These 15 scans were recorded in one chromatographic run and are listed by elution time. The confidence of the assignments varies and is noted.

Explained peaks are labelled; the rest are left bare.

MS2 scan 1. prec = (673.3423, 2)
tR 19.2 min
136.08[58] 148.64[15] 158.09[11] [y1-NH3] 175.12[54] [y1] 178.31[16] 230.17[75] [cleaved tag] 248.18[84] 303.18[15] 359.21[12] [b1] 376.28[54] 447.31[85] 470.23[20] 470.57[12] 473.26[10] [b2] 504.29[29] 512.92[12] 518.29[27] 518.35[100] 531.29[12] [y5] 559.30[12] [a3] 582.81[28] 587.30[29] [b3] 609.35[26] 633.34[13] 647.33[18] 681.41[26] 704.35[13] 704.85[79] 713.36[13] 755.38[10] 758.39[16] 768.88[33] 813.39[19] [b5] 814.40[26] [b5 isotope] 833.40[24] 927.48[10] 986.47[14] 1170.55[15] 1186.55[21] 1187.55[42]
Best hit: [TMT6plex]-ENNPELAGDR selected as M+2, 65%
Measured neutral mass: 1344.670 Da (M+2 peak)

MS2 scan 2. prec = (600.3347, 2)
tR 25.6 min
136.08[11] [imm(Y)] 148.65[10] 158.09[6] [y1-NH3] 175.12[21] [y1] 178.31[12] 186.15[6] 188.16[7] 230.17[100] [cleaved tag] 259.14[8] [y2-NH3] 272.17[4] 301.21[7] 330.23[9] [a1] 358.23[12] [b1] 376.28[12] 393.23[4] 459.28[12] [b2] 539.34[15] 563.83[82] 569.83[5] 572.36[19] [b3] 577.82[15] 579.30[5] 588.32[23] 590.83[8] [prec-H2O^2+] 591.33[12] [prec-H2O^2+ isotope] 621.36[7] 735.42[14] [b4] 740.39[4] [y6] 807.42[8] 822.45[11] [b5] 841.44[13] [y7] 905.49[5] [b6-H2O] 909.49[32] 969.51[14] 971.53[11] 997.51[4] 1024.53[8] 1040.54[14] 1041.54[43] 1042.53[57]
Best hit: [TMT6plex]-QTLYSTTR selected as M+1, 90%
PTMs: a TMT 6/10/11-plex tag on the N-terminus; Formula: C49[13C]4H88N13[15N]O17; Monoisotopic mass: 1197.6556 Da; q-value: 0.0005; Measured neutral mass: 1198.655 Da (M+1 peak)

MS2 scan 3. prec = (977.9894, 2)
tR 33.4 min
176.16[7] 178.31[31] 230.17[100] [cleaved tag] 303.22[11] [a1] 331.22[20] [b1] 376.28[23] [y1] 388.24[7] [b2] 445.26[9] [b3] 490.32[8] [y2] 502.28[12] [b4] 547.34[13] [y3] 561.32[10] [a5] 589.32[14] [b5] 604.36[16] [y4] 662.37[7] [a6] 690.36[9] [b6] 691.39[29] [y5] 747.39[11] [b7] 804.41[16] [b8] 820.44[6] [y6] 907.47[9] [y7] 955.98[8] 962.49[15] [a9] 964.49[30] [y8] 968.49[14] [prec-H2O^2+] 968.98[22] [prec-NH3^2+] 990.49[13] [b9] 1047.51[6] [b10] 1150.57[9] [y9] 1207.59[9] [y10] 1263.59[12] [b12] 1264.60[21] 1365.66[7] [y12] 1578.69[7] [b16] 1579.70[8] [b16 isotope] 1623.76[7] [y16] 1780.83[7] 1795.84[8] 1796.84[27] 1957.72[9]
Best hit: [TMT6plex]-TGGGSTGGWGSESGGNK[TMT6plex] selected as M+1, 99%
PTMs: a TMT 6/10/11-plex tag on the N-terminus and a TMT 6/10/11-plex tag on K17; Formula: C75[13C]8H130N22[15N]2O30; Monoisotopic mass: 1952.9594 Da; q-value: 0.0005; Measured neutral mass: 1953.964 Da (M+1 peak)

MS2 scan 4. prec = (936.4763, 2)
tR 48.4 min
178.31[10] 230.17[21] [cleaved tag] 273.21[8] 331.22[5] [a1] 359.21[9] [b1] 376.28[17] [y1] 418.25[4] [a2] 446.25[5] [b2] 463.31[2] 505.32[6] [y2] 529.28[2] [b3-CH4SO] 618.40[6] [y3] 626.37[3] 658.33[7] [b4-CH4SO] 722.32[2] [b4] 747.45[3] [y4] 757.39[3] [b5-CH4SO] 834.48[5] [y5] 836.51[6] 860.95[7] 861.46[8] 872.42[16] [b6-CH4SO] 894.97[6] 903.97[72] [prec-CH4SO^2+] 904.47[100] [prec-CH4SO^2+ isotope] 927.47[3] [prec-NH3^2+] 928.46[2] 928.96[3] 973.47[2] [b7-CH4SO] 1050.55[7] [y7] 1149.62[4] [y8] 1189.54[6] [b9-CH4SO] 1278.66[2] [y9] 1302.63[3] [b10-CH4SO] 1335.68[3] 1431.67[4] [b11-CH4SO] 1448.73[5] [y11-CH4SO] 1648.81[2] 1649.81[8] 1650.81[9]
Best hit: [TMT6plex]-ESM[Oxidation]EVDTSELEK[TMT6plex] selected as M+1, 99%
PTMs: a TMT 6/10/11-plex tag on the N-terminus, oxidation on M3 and a TMT 6/10/11-plex tag on K12; Formula: C72[13C]8H133N15[15N]2O31S; Monoisotopic mass: 1869.9283 Da; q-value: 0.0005; Measured neutral mass: 1870.938 Da (M+1 peak)

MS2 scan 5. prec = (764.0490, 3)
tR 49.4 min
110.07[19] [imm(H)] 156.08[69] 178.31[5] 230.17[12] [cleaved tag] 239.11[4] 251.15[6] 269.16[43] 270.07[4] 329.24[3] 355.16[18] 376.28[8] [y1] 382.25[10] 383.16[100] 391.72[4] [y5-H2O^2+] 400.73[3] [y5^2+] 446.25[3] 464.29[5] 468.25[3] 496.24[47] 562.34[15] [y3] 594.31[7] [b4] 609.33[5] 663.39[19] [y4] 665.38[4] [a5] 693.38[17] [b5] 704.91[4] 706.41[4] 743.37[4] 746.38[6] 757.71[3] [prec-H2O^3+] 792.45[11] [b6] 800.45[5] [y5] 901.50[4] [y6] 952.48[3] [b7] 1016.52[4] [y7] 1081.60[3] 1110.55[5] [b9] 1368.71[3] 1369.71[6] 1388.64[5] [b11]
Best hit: [TMT6plex]-GSYGVVC[Carbamidomethyl]SAYDTHTGEK[TMT6plex] selected as M+1, 99%
PTMs: a TMT 6/10/11-plex tag on the N-terminus, carbamidomethylation on C7 and a TMT 6/10/11-plex tag on K17; Formula: C93[13C]8H155N23[15N]2O33S; Monoisotopic mass: 2288.1149 Da; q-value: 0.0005; Measured neutral mass: 2289.125 Da (M+1 peak)

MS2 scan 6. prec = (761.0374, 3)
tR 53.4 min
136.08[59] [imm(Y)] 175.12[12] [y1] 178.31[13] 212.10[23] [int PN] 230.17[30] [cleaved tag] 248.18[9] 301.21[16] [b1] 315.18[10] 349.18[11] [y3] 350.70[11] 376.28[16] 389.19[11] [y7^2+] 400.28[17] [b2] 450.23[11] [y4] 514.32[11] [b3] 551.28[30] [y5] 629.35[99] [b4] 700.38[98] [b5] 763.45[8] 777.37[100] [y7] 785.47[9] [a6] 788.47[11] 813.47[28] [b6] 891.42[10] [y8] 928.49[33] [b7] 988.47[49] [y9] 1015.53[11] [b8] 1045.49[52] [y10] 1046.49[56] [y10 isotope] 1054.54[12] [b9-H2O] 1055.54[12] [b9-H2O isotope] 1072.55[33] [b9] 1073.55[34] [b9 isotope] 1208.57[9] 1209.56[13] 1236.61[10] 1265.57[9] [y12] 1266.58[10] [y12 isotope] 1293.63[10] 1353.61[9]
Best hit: [TMT6plex]-AVNDALDSGYGPNPETTSSR selected as M+1, 99%
PTMs: a TMT 6/10/11-plex tag on the N-terminus; Formula: C92[13C]4H151N26[15N]O37; Monoisotopic mass: 2279.0869 Da; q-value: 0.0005; Measured neutral mass: 2280.090 Da (M+1 peak)

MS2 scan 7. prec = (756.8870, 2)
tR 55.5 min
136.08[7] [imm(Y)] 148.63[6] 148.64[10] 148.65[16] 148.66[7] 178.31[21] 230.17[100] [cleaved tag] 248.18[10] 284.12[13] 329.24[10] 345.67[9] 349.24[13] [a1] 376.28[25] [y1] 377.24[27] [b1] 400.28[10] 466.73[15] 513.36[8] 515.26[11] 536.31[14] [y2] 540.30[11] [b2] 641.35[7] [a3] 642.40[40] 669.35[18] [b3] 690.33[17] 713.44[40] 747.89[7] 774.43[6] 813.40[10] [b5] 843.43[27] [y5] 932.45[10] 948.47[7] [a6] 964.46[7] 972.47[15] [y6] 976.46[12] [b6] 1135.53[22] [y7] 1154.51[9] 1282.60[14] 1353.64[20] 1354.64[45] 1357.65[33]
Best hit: [TMT6plex]-FYESGYC[Carbamidomethyl]K[TMT6plex] selected as M+1, 99%
PTMs: a TMT 6/10/11-plex tag on the N-terminus, carbamidomethylation on C7 and a TMT 6/10/11-plex tag on K8; Formula: C64[13C]8H104N12[15N]2O19S; Monoisotopic mass: 1510.7532 Da; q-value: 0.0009; Measured neutral mass: 1511.759 Da (M+1 peak)

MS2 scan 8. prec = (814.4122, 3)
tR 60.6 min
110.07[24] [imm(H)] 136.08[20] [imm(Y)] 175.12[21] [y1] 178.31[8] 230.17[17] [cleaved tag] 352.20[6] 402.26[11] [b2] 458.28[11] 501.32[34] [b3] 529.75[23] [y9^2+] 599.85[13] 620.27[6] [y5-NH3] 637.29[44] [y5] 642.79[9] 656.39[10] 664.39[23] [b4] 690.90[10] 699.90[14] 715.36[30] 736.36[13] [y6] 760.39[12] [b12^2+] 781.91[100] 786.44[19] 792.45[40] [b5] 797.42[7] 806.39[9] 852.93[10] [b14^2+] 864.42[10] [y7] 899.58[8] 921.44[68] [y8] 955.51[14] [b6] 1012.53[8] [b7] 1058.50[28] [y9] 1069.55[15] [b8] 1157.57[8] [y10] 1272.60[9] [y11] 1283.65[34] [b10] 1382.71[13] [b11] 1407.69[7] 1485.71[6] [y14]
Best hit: [TMT6plex]-TAVYQYGGVDVHGQVPSYDR selected as M+1, 99%
PTMs: a TMT 6/10/11-plex tag on the N-terminus; Formula: C106[13C]4H163N28[15N]O34; Monoisotopic mass: 2439.2022 Da; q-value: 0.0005; Measured neutral mass: 2440.215 Da (M+1 peak)

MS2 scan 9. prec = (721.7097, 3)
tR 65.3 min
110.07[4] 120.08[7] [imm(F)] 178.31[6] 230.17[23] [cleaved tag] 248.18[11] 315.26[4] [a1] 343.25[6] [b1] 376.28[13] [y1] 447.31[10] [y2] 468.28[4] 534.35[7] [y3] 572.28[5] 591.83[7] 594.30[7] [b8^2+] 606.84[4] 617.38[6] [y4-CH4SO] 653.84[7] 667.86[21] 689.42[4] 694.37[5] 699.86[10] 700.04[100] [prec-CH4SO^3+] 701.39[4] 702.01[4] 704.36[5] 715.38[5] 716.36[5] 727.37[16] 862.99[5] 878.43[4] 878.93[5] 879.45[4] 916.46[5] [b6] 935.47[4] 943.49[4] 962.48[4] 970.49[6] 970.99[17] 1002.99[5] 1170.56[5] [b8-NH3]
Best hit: [TMT6plex]-INQDTDRDFFM[Oxidation]SAK[TMT6plex] selected as M+1, 75%
Measured neutral mass: 2162.107 Da (M+1 peak)

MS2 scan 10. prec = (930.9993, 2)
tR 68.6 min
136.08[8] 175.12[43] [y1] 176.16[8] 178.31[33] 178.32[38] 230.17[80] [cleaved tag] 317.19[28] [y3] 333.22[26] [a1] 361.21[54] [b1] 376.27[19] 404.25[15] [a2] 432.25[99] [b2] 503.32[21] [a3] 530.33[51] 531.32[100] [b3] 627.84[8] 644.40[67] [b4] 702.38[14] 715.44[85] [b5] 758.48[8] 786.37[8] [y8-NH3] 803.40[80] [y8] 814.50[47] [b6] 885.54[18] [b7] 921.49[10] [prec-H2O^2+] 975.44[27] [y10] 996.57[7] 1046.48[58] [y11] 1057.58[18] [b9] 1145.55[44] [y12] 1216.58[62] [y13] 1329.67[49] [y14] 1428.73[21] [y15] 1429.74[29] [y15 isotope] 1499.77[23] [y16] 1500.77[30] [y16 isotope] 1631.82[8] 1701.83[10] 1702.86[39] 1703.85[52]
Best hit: [TMT6plex]-MAVLAVAGDQSAAEAAR selected as M+1, 99%
PTMs: a TMT 6/10/11-plex tag on the N-terminus; Formula: C75[13C]4H135N22[15N]O26S; Monoisotopic mass: 1858.9774 Da; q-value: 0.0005; Measured neutral mass: 1859.984 Da (M+1 peak)

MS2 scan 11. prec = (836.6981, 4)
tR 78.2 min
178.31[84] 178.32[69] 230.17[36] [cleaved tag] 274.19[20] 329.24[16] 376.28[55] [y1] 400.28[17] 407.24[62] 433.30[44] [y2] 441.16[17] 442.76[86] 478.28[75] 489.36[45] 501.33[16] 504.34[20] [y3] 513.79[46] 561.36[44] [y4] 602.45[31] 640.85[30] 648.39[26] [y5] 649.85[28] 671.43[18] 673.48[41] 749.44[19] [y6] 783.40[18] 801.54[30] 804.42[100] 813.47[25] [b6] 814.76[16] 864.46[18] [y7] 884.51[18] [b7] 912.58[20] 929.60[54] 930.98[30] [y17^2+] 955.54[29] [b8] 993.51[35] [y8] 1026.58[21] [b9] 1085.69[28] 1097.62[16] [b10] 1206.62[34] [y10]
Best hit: [TMT6plex]-ALAAQEAAAANSAIPGQGTTINVEDTSGAGK[TMT6plex] selected as M+1, 99%
PTMs: a TMT 6/10/11-plex tag on the N-terminus and a TMT 6/10/11-plex tag on K31; Formula: C135[13C]8H238N38[15N]2O51; Monoisotopic mass: 3341.7469 Da; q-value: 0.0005; Measured neutral mass: 3342.763 Da (M+1 peak)

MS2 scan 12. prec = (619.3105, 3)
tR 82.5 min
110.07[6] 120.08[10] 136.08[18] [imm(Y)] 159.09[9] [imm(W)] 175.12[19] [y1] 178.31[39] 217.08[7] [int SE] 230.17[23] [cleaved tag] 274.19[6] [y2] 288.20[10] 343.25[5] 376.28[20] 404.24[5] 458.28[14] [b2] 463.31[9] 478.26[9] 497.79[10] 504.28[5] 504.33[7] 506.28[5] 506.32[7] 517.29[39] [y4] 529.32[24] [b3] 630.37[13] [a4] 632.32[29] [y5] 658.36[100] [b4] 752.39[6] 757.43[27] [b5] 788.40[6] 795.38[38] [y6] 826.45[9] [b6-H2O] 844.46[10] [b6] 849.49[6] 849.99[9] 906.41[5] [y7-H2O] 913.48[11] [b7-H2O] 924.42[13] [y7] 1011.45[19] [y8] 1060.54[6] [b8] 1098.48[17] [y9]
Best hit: [TMT6plex]-VEAEVSSEYDGWVR selected as M+1, 99%
PTMs: a TMT 6/10/11-plex tag on the N-terminus; Formula: C79[13C]4H124N19[15N]O28; Monoisotopic mass: 1853.8998 Da; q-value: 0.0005; Measured neutral mass: 1854.910 Da (M+1 peak)

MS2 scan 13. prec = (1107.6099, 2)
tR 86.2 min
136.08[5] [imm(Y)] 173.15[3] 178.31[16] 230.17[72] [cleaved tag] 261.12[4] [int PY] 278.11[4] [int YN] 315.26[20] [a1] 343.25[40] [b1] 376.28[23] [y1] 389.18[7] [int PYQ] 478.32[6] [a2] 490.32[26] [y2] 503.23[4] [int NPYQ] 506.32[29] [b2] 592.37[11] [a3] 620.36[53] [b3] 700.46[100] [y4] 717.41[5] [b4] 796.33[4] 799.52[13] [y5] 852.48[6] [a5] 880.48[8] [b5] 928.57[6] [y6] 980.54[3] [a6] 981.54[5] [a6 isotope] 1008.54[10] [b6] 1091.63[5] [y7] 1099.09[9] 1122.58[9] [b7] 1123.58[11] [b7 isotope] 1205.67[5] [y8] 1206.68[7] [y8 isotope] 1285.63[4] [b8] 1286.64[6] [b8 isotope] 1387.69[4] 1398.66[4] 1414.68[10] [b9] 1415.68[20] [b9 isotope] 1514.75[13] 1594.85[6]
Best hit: [TMT6plex]-LYNPYQNYEVPINK[TMT6plex] selected as M+1, 98%
PTMs: a TMT 6/10/11-plex tag on the N-terminus and a TMT 6/10/11-plex tag on K14; Formula: C98[13C]8H159N21[15N]2O28; Monoisotopic mass: 2212.1934 Da; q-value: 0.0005; Measured neutral mass: 2213.205 Da (M+1 peak)

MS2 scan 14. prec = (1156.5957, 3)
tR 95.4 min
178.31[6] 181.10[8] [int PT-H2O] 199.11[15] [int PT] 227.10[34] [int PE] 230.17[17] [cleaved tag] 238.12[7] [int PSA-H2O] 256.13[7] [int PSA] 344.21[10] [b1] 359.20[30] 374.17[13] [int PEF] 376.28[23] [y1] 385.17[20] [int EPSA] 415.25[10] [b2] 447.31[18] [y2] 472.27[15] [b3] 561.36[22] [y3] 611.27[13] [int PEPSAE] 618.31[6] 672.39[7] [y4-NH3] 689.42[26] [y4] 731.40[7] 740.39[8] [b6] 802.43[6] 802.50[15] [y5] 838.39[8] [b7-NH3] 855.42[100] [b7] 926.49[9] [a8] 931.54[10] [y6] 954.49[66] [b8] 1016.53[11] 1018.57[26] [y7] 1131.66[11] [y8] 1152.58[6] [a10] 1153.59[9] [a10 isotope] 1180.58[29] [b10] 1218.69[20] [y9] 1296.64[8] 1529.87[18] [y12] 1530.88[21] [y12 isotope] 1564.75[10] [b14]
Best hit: [TMT6plex]-NAGPGNDVPEPSAEPEFPTLSLSEIQNAK[TMT6plex] selected as M+1, 99%
PTMs: a TMT 6/10/11-plex tag on the N-terminus and a TMT 6/10/11-plex tag on K29; Formula: C146[13C]8H242N36[15N]2O52; Monoisotopic mass: 3465.7669 Da; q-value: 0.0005; Measured neutral mass: 3466.765 Da (M+1 peak)

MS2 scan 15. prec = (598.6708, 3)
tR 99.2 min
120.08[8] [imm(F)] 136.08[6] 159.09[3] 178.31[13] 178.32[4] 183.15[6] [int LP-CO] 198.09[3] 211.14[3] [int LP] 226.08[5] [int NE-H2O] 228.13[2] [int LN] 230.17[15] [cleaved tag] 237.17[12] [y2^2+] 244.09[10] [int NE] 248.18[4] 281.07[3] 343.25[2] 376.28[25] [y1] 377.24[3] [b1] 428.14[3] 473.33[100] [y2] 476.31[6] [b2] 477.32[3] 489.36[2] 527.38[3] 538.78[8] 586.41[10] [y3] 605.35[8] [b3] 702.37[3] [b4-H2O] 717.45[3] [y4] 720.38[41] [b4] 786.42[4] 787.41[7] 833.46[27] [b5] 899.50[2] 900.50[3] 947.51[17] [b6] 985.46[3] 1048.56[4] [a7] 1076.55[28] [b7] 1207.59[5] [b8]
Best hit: [TMT6plex]-FVEDLNEMLPK[TMT6plex] selected as M+1, 99%
PTMs: a TMT 6/10/11-plex tag on the N-terminus and a TMT 6/10/11-plex tag on K11; Formula: C76[13C]8H135N15[15N]2O23S; Monoisotopic mass: 1791.9847 Da; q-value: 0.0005; Measured neutral mass: 1792.991 Da (M+1 peak)

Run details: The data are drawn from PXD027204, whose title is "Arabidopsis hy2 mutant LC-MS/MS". Taxon: Arabidopsis thaliana. The sample: strain: Col-4; material: seedlings; genotype: wild type; medium: half-strength Murashige and Skoog, 1% sucrose, agar; fraction: 5. Cleavage enzyme: trypsin. Acquisition: HCD on Orbitrap Fusion Lumos.